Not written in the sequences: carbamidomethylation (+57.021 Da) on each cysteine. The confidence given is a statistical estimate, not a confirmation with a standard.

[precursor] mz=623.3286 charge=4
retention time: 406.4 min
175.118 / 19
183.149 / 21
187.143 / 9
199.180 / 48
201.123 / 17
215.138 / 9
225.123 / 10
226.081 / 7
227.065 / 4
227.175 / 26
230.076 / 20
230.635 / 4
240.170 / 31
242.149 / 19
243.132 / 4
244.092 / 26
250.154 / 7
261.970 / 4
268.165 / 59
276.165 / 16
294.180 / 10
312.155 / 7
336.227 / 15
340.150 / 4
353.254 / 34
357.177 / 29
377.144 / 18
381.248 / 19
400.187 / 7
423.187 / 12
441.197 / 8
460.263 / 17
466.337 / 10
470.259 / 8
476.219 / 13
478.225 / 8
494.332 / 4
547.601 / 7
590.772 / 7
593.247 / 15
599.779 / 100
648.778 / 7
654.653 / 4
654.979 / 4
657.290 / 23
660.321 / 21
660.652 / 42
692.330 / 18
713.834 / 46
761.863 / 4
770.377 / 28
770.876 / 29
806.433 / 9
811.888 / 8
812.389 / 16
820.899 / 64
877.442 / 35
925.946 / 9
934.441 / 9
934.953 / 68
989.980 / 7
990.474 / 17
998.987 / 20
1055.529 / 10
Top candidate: GPILLQDITLIDHMAHFDRER (99%)
Modifications: none
Elemental formula: C110H176N32O32S
Mass error: +0.2 ppm
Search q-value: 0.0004
Precursor neutral mass: 2489.285 Da
Fragment ions: 175.118 is y1 | 187.143 is internal IT-CO | 199.180 is internal IL-CO | 215.138 is internal IT | 227.175 is internal IL | 230.635 is y3 2+ | 240.170 is a3 | 242.149 is internal LQ | 244.092 is internal QD | 250.154 is b3-H2O | 268.165 is b3 | 353.254 is a4 | 357.177 is internal LQD | 381.248 is b4 | 400.187 is y9 3+ | 460.263 is y3 | 466.337 is a5 | 470.259 is internal LLQD | 476.219 is y11 3+ | 494.332 is b5 | 547.601 is y13 3+ | 590.772 is y9-H2O 2+ | 599.779 is y9 2+ | 648.778 is y10-NH3 2+ | 657.290 is y10 2+ | 713.834 is y11 2+ | 761.863 is y12-NH3 2+ | 770.377 is y12 2+ | 770.876 is y12 2+ 13C | 811.888 is y13-H2O 2+ | 812.389 is y13-NH3 2+ | 820.899 is y13 2+ | 877.442 is y14 2+ | 925.946 is y15-H2O 2+ | 934.953 is y15 2+ | 989.980 is y16-H2O 2+ | 990.474 is y16-NH3 2+ | 998.987 is y16 2+ | 1055.529 is y17 2+

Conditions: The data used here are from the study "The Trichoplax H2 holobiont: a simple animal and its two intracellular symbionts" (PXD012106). Organism(s): Trichoplax sp. H2. Conditions of this sample: material: whole animals. For digestion, trypsin was used. Setup: Q Exactive, HCD.